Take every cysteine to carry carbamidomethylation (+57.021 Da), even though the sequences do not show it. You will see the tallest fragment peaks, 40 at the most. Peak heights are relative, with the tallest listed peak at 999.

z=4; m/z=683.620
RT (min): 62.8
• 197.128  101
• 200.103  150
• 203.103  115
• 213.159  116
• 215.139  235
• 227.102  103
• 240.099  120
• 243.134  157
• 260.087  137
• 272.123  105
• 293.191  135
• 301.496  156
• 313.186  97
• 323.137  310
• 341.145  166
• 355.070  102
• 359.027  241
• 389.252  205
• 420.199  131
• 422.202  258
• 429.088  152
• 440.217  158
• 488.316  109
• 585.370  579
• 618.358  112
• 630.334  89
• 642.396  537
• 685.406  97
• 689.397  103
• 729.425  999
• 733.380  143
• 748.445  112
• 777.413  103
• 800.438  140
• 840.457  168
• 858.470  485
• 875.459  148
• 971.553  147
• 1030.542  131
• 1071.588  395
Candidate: TTSGDIGVMPGHQPLLGVLESGPVTIR [0.90]
PTMs: none
Molecular formula: C119H199N33O38S
Calculated monoisotopic mass: 2730.4375 Da
Backbone bonds with an ion: 8 of 26
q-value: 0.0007
Precursor neutral mass: 2730.451 Da
Labelled peaks: 197.13 = internal-PV, 203.10 = b2, 213.16 = internal-VL, 215.14 = internal-TI, 243.13 = internal-LE, 260.09 = internal-SGD, 272.12 = b3-H2O, 293.19 = y5++, 313.19 = y6-NH3++, 389.25 = y3, 420.20 = internal-PGHQ, 488.32 = y4, 585.37 = y5, 630.33 = internal-PGHQPL, 642.40 = y6, 729.43 = y7, 840.46 = y8-H2O, 858.47 = y8, 971.55 = y9

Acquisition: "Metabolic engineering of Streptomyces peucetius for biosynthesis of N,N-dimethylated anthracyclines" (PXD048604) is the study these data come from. Derived from Streptomyces peucetius subsp. caesius. The proteins had been digested by trypsin. MS2 spectra: HCD, acquired on Q Exactive HF.